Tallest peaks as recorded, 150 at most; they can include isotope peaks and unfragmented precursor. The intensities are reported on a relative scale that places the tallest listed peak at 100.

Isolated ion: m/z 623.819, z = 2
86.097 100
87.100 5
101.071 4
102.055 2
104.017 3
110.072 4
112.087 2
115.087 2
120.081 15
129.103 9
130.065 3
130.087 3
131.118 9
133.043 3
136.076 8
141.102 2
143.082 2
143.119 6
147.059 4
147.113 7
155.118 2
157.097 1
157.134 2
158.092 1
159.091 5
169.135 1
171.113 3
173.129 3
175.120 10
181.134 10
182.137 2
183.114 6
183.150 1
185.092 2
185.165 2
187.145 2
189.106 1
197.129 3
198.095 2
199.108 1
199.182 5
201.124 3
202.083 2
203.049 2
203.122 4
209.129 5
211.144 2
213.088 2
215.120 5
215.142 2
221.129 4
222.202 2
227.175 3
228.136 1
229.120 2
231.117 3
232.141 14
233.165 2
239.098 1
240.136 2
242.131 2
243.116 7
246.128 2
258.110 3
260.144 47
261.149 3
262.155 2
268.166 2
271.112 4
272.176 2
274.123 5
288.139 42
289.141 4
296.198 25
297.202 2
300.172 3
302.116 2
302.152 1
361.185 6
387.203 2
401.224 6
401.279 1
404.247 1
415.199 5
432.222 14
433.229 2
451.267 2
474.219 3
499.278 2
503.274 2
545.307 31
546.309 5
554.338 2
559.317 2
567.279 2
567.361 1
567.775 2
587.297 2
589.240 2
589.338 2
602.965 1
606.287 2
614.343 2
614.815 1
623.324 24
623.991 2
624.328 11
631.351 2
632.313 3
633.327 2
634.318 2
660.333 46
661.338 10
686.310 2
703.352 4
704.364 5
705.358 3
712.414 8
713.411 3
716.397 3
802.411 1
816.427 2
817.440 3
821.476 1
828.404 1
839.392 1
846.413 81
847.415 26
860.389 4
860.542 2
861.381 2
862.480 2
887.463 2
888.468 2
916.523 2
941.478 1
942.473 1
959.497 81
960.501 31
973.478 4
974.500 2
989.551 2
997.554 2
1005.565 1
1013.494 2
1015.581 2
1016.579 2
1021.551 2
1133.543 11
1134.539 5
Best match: LC(+71.04)LWDLAEGR
How sure: 0.90
Molecular formula: C55H87N15O16S | Calculated monoisotopic mass: 1245.6176 Da | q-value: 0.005 | Protein's organism: Homo sapiens
Explained peaks:
imm. L/I 86.097
imm. L/I isotope 87.100
imm. E 102.055
imm. R-NH3 112.087
y1-NH3 158.092
imm. W 159.091
y1 175.120
DL-CO internal 201.124
DL internal 229.120
y2 232.141
AEG internal 258.110
a2 260.144
a2 isotope 261.149
LW-CO internal 272.176
b2 288.139
b2 isotope 289.141
LW internal 300.172
WD internal 302.116
y3 361.185
b3 401.224
y4-NH3 415.199
y4 432.222
y4 isotope 433.229
C(+71.04)LW internal 474.219
y5 545.307
y5 isotope 546.309
y9++ 567.279
b4 587.297
p-H2O++ 614.815
y6 660.333
y6 isotope 661.338
y7-H2O 828.404
y7 846.413
y7 isotope 847.415
y8-NH3 942.473
y8 959.497
y8 isotope 960.501
y9 1133.543
y9 isotope 1134.539

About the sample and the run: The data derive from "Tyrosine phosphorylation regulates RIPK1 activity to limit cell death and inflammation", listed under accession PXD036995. Organism of origin: Homo sapiens. Experimental condition: strain: HEK293T; material: cells; genotype: overexpression of Flag-tagged human RIPK1; treatment: anti-Flag pull-down of Flag-RIPK1; extract: anti-Flag immunoprecipitate, in-gel tryptic digest. Proteolysis was carried out with trypsin. Spectra from Orbitrap Fusion, fragmentation method HCD.